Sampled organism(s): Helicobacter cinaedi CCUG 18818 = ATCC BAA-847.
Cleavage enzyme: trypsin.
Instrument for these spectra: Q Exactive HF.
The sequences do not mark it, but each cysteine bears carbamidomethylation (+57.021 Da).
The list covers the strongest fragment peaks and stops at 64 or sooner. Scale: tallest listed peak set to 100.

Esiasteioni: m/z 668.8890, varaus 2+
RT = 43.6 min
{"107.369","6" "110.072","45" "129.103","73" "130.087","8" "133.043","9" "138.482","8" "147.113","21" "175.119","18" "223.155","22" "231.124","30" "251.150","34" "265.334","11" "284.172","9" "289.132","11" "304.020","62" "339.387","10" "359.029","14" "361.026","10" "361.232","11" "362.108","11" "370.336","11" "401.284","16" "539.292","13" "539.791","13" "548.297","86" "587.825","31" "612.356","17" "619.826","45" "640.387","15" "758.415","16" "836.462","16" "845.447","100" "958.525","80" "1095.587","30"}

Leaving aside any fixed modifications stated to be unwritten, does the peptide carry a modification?
No, nothing to report.

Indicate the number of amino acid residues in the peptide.
It has 11 residues.

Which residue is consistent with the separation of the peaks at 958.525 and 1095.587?
Gap 137.062: histidine (H), residue mass 137.059.

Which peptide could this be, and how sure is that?
IKHLSQNDILR (prob. 0.99)

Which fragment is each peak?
{"imm H": 110.072, "y1": 175.119, "int HL-CO": 223.155, "int HL": 251.150, "b3-H2O": 361.232, "y3": 401.284, "y9-H2O(2+)": 539.292, "y9-NH3(2+)": 539.791, "y9(2+)": 548.297, "y6": 758.415, "y7": 845.447, "y8": 958.525, "y9": 1095.587}